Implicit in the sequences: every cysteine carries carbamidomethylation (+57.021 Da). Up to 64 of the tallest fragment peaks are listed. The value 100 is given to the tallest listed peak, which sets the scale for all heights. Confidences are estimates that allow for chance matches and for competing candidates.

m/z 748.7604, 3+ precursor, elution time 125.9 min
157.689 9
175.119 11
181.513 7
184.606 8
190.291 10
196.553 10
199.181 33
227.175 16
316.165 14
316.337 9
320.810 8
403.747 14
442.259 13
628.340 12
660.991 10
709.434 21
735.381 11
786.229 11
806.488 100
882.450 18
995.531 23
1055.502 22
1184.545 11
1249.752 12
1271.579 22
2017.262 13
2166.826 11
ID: EAGVHAFLGIPFAKPPVGPALR, 0.60; alternatively something unlisted, 0.40
Observed mass: 2243.259 Da
Fragment matches: 175.119 -> y1, 316.165 -> int. PFA, 403.747 -> y8^2, 709.434 -> y7, 806.488 -> y8, 882.450 -> b9, 995.531 -> b10, 1249.752 -> y12

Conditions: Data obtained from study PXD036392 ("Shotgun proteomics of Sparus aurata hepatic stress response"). Sampled organism(s): Sparus aurata. Conditions of this sample: material: liver; trial: net handling; time: 45 days. The sample was digested using trypsin. For these measurements the instrument was Q Exactive.